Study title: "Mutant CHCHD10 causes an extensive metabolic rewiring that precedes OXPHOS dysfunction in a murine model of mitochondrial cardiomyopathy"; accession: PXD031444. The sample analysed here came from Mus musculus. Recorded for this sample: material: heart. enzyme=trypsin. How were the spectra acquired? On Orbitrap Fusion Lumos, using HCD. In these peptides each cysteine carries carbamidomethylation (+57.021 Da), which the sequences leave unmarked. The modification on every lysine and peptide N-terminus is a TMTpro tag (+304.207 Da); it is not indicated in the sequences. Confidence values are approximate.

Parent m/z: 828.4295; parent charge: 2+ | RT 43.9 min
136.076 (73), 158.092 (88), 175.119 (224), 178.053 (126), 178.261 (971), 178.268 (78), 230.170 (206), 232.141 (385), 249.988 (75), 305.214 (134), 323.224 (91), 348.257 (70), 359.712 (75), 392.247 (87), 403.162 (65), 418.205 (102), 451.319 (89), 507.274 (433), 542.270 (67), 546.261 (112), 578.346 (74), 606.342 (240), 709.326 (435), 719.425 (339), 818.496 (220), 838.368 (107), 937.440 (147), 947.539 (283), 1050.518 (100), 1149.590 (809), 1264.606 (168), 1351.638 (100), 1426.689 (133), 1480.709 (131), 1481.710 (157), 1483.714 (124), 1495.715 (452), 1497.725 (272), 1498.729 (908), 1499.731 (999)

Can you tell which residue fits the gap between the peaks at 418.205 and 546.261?
With a residue mass of 128.059, glutamine (Q) matches the gap of 128.056.

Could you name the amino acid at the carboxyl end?
R, that is, arginine.

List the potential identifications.
SDVLVEYQGEGR (99%)

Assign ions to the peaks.
136.076 is immonium Y | 158.092 is y1-NH3 | 175.119 is y1 | 232.141 is y2 | 305.214 is intact tag | 392.247 is b1 | 418.205 is y4 | 507.274 is b2 | 546.261 is y5 | 578.346 is a3 | 606.342 is b3 | 709.326 is y6 | 719.425 is b4 | 818.496 is b5 | 838.368 is y7 | 937.440 is y8 | 947.539 is b6 | 1050.518 is y9 | 1149.590 is y10 | 1264.606 is y11

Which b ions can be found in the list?
b1, b2, b3, b4, b5 and b6.

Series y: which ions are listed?
y1, y2, y4, y5, y6, y7, y8, y9, y10 and y11.

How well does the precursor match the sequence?
That is an error of -2.6 ppm, since the calculated m/z is 828.4316.

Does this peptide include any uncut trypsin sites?
Zero missed sites.